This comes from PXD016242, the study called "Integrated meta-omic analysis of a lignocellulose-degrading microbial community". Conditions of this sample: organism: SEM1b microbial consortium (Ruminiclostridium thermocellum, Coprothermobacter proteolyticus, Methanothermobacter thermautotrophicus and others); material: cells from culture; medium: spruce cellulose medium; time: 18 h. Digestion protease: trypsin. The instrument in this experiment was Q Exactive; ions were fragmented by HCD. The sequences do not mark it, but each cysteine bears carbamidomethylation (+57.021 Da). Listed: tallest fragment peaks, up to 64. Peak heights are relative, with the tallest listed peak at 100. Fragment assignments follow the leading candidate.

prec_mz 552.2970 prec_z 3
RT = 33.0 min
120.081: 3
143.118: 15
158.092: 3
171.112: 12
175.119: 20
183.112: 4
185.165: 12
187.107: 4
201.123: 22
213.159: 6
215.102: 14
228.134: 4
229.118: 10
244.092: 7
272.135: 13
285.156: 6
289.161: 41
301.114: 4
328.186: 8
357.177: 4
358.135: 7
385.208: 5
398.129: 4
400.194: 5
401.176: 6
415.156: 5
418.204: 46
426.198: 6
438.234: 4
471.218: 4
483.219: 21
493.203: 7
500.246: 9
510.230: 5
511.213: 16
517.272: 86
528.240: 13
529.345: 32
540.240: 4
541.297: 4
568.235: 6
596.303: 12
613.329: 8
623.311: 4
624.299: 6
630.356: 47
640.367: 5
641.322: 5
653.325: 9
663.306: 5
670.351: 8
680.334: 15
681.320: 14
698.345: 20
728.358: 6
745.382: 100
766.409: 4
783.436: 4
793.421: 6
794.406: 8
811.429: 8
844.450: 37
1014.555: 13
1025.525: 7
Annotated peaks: y1+ +R (175.119) | y2+ +N (289.161) | y3+ +E (418.204) | y4+ +V (517.272) | y5+ +I (630.356) | y6+ +D (745.382) | y7+ +V (844.450) | y9+ +GI (1014.555) | b2+ +IG (171.112) | b3+ +G (228.134) | b4+ +E (357.177) | b5+ +N (471.218) | b6+ +G (528.240) | b7+ +I (641.322) | b8+ +G (698.345) | b9+ +I (811.429) | b11+ +VD (1025.525) | y1-NH3+ (158.092) | y2-NH3+ (272.135) | y3-H2O+ (400.194) | y3-NH3+ (401.176) | y4-NH3+ (500.246) | y5-NH3+ (613.329) | y6-NH3+ (728.358) | b6-H2O+ (510.230) | b6-NH3+ (511.213) | b7-H2O+ (623.311) | b7-NH3+ (624.299) | b8-H2O+ (680.334) | b8-NH3+ (681.320) | b9-H2O+ (793.421) | b9-NH3+ (794.406) | a2+ (143.118) | a8+ (670.351) | a9+ (783.436) | internal-IV-CO (185.165) | internal-VD-CO (187.107) | internal-DI-CO (201.123) | internal-IV (213.159) | internal-VD (215.102) | internal-DI (229.118) | internal-EN (244.092) | internal-NGI (285.156) | internal-GEN (301.114) | internal-IVD (328.186) | internal-GGEN (358.135) | internal-GIVD (385.208)
ID: IGGENGIGIVDIVENR
Probability: 0.80
Competing matches: IGGENGIGIVDLVENR [0.20]
The I/L forms fit the peaks equally well.
Observed mass: 1653.869 Da